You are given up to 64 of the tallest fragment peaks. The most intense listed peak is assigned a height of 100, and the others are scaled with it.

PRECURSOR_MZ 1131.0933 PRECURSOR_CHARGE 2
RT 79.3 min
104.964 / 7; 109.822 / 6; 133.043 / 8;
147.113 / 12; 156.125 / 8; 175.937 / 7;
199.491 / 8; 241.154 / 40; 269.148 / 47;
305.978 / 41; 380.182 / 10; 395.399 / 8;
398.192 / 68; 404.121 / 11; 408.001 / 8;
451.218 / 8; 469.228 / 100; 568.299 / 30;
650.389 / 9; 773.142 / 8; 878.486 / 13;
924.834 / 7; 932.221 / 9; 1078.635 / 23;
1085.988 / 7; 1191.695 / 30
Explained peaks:
147.113,y1
650.389,y5
878.486,y7
1078.635,y9
1191.695,y10
269.148,b2
398.192,b3
469.228,b4
568.299,b5
380.182,b3-H2O
451.218,b4-H2O
241.154,a2
404.121,int. C[Carbamidomethyl]QD
133.043,Imm-C(cam)
Leading candidate: [Delta:H(2)C(2)]-ELEAVC[Carbamidomethyl]QDVLSLLDNYLIK
Match confidence: probable, 90%
Bond coverage: 9 of 18 | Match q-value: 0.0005 | Protein match: 14-3-3 protein gamma (YWHAG, P61981) | Position in protein: 92-110 | Protein's organism: Homo sapiens | Precursor neutral mass: 2260.172 Da | Order not shown by the fragments: E1-L2, C6-V9, S11-L12, L13-D14, N15-I18

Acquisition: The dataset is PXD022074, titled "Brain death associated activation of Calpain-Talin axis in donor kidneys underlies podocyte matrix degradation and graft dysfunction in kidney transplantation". Species: Homo sapiens. Recorded for this sample: run type: fraction series; material: kidney cortex biopsy, pooled; fraction: gel slice 18. The proteins were cleaved with trypsin. Spectrometer: Q Exactive HF.